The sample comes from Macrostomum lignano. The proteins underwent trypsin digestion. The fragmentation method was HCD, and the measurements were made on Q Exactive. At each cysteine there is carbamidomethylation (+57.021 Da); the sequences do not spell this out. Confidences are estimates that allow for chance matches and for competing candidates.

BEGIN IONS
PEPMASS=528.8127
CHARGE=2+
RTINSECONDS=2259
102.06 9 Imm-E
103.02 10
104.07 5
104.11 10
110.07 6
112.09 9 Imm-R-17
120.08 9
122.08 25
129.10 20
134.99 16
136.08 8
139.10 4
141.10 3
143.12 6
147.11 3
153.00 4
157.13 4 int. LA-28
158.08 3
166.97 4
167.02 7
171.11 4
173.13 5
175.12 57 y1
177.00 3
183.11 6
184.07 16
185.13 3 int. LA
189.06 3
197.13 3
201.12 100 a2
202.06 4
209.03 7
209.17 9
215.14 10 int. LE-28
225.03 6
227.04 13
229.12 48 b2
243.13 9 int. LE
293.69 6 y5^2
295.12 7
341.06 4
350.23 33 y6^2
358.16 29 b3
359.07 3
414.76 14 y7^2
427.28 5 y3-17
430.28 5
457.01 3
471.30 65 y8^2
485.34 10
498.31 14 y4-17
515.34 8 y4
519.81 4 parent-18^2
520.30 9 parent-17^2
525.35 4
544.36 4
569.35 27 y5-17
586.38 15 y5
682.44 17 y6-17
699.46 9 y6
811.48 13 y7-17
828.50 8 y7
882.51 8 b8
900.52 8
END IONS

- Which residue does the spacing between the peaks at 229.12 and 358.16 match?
  The spacing of 129.04 matches glutamate (E), whose residue mass is 129.04.

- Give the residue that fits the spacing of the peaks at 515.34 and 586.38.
  The two peaks differ by 71.04; this matches alanine (A), residue mass 71.04.

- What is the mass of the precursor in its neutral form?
  Evaluating 2 × (m/z − 1.00728) gives 1055.611 Da.

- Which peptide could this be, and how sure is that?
  DLELAALRR
Certainty: high

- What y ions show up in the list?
  y1, y4, y5, y6, y7 and y8.